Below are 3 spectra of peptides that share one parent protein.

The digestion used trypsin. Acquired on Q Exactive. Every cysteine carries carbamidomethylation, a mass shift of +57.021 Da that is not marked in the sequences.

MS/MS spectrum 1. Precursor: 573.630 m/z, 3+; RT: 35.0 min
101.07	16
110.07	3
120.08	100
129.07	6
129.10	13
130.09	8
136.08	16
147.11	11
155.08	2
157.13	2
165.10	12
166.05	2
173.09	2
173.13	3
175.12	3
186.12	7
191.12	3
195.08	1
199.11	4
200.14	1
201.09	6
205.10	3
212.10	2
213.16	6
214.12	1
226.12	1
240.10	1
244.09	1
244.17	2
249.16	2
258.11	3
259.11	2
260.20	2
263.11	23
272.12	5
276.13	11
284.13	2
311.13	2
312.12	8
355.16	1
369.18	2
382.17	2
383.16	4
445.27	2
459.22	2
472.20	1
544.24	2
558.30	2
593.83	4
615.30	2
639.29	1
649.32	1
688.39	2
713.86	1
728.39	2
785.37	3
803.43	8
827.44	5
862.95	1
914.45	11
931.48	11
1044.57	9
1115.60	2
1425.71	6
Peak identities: 120.08 is imm(F), 101.07 is a2, 129.10 is y1-H2O, 276.13 is b3, 914.45 is y8-NH3, 931.48 is y8, 147.11 is y1, 1044.57 is y9, 130.09 is y1-NH3, 803.43 is y7, 201.09 is int(EA), 129.07 is b2, 272.12 is int(EAA), 593.83 is y11^2, 258.11 is int(QE), 260.20 is y2, 173.09 is int(EA-CO), 1115.60 is y10, 558.30 is y10^2, 445.27 is y4, 240.10 is int(QE-H2O), 472.20 is int(LQDD), 244.09 is int(QD), 713.86 is y13-NH3^2
Putative peptide: GAFQEAALQDDKNAIK
Confidence: very strong, 99%
Runners-up: none found

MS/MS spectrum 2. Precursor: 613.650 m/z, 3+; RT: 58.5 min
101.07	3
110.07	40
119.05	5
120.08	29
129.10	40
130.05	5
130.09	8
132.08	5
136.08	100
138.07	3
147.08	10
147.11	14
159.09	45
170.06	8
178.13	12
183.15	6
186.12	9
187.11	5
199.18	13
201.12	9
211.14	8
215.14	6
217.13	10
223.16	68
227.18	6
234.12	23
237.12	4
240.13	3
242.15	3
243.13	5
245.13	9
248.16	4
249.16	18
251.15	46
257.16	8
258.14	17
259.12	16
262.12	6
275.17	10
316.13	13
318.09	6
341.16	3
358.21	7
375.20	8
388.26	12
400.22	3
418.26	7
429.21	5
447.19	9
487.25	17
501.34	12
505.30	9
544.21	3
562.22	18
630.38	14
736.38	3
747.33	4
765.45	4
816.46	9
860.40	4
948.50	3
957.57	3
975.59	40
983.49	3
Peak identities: 136.08 is imm(Y), 159.09 is imm(W), 129.10 is y1-H2O, 120.08 is imm(F), 562.22 is int(PFSDD), 258.14 is y2-NH3, 147.11 is y1, 630.38 is y5, 388.26 is y3, 501.34 is y4, 275.17 is y2, 186.12 is b2, 447.19 is int(PFSD), 816.46 is y6, 257.16 is y2-H2O, 130.09 is y1-NH3, 318.09 is int(SDD), 429.21 is int(WEI), 747.33 is b7, 860.40 is b8, 101.07 is imm(Q), 400.22 is y6-NH3^2
Putative peptide: GKPFSDDLYWEILQK
Confidence: very strong, 99%
Runners-up: none found
Likely co-fragmented peptide: HLPLFLSGLTK, charge 2, m/z 613.37; its peaks: 248.16 is y2, 251.15 is b2, 418.26 is y4, 505.30 is y5, 765.45 is y7, 975.59 is y9

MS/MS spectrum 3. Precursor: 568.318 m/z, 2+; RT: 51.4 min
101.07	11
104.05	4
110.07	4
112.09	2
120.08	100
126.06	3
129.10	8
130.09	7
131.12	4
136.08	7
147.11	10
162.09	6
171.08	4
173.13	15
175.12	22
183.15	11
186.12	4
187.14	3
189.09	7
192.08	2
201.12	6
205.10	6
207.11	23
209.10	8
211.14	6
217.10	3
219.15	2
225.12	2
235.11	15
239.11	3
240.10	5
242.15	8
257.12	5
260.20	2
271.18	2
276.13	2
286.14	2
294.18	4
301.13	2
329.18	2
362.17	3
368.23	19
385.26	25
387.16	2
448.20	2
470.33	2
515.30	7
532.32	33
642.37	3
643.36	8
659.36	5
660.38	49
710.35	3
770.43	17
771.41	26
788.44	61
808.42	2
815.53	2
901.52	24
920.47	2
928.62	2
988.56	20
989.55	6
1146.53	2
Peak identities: 120.08 is imm(F), 788.44 is y6, 660.38 is y5, 532.32 is y4, 771.41 is y6-NH3, 385.26 is y3, 901.52 is y7, 207.11 is a2, 175.12 is y1, 988.56 is y8, 368.23 is y3-NH3, 173.13 is int(SI-CO), 235.11 is b2, 183.15 is int(PL-CO), 101.07 is imm(Q), 643.36 is y5-NH3, 242.15 is int(IQ), 515.30 is y4-NH3, 201.12 is int(SI), 211.14 is int(PL), 257.12 is int(QQ), 217.10 is b2-H2O, 329.18 is int(SIQ), 271.18 is y2-NH3, 112.09 is imm(R-NH3), 276.13 is int(QF)
Putative peptide: FSIQQFPLR
Confidence: very strong, 99%
Runners-up: none found

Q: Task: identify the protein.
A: Outer membrane protein assembly factor BamA (TPE_0344, S5ZS06, Treponema pedis).

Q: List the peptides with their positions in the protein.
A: GKPFSDDLYWEILQK (57-71), GAFQEAALQDDKNAIK (219-234), FSIQQFPLR (771-779).

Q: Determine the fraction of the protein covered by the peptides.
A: That is 40 of 814 residues, so 5%.